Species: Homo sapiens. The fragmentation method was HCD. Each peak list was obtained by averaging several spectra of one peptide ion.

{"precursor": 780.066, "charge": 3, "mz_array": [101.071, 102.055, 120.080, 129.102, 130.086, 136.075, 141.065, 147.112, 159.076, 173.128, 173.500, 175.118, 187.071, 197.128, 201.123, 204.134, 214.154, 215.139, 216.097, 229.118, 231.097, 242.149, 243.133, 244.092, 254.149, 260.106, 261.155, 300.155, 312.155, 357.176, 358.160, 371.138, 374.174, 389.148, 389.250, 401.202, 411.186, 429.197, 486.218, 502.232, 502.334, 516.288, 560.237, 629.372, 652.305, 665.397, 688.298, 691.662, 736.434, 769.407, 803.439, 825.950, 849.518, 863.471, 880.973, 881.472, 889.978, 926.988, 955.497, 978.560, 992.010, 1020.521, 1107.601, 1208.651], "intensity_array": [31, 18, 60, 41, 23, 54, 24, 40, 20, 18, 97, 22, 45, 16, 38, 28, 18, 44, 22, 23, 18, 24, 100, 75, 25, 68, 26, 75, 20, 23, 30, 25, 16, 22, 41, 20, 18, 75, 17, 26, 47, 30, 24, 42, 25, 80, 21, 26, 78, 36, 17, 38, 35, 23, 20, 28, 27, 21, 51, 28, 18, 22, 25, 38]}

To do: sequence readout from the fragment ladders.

Precursor: m/z 780.066; charge: 3+; neutral mass: 2337.176 Da.

y ladder, read from the C-terminal end, beginning with water plus a proton (19.018):
y2 261.155: +242.137 = a gap consistent with E + L/I, or K + N
y3 389.250: +128.095 = K
y4 502.334: +113.084 = L/I
y5 665.397: +163.063 = Y
y6 736.434: +71.037 = A
y7 849.518: +113.084 = L/I
y8 978.560: +129.042 = E
y9 1107.601: +129.041 = E
y10 1208.651: +101.050 = T
Between the last y ion and the whole peptide (MH+): 1129.53 = an open gap

In the b series, reading runs from the N-terminus and begins at a proton (1.007):
b? 187.071: +186.064 = a gap consistent with W, or A + D, or E + G
b? 300.155: +113.084 = L/I
b? 429.197: +129.042 = E
b? 560.237: +131.040 = M
b? 688.298: +128.061 = Q

b 688.298 plus y 1208.651 differs from the neutral mass plus two protons by 442.24 = an open gap

These singly charged ions give only part of the sequence: <186.064>LEMQ<442.24>TEELAYLK<242.137>. Leu and Ile weigh the same, so both are written L.

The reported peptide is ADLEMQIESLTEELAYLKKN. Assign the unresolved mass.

186.064 Da is AD, whose residues add up to 186.064.
442.24 Da is IESL, whose residues add up to 442.243.
242.137 Da is KN, whose residues add up to 242.138.
Calculated mass 2337.177 Da; observed 2337.176 Da.

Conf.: 99%
Peak identities:
m/z 243.133: int(LE)
m/z 665.397: y(5)
m/z 736.434: y(6)
m/z 300.155: b(3)
m/z 429.197: b(4)
m/z 260.106: int(MQ)
m/z 136.075: Imm-Y
m/z 955.497: y(16)^2
m/z 502.334: y(4)
m/z 187.071: b(2)
m/z 215.139: int(LT)
m/z 389.250: y(3)
m/z 1208.651: y(10)
m/z 825.950: y(14)^2
m/z 201.123: int(SL)
m/z 769.407: y(13)^2
m/z 849.518: y(7)
m/z 101.071: Imm-Q
m/z 358.160: int(DLE)
m/z 978.560: y(8)
m/z 881.472: y(15)-NH3^2
m/z 889.978: y(15)^2
m/z 261.155: y(2)
m/z 502.232: int(LEMQ)
m/z 1107.601: y(9)
m/z 371.138: int(EMQ-H2O)
m/z 242.149: int(QI)
m/z 560.237: b(5)
m/z 229.118: int(DL)
m/z 389.148: int(EMQ)
m/z 688.298: b(6)
m/z 159.076: a(2)
m/z 401.202: a(4)
m/z 880.973: y(15)-H2O^2
m/z 214.154: int(QI-CO)
m/z 231.097: int(TE)
m/z 102.055: Imm-E
m/z 411.186: b(4)-H2O
m/z 173.128: int(SL-CO)
m/z 197.128: int(LT-H2O)
m/z 374.174: int(LEM)